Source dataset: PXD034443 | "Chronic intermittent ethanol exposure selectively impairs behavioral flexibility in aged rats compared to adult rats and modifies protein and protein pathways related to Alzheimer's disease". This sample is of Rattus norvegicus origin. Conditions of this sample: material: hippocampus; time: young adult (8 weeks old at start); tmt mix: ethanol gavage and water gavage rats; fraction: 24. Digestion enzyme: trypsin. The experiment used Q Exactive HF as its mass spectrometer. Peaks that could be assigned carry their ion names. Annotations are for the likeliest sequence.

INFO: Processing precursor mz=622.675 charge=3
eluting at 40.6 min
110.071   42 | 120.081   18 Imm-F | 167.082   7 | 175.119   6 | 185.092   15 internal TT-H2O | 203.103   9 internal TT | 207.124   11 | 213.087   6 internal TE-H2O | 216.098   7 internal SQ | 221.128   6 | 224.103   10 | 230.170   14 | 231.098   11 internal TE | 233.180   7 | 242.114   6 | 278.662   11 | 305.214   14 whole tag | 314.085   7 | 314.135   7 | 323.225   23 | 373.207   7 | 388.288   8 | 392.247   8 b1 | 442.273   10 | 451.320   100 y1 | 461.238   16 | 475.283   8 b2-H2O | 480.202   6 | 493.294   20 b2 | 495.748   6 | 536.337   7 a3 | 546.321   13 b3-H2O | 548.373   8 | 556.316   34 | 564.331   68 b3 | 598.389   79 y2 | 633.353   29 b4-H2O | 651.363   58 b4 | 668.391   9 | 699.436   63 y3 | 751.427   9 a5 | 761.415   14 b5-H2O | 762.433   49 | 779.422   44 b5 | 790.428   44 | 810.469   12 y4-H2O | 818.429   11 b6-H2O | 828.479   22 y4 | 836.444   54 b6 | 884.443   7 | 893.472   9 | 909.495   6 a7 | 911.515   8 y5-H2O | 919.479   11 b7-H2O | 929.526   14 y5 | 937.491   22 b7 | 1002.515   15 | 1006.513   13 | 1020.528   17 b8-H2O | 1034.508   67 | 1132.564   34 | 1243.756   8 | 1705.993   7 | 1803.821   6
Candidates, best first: {"[TMTpro]-STASQGTTETFK[TMTpro]": "99%"}
Modified residues: a TMTpro tag on the N-terminus and a TMTpro tag on K12
Monoisotopic mass: 1865.0028 Da
Intensity explained: 60%
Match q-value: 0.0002
Measured neutral mass: 1865.003 Da
Stretches of unproven order: none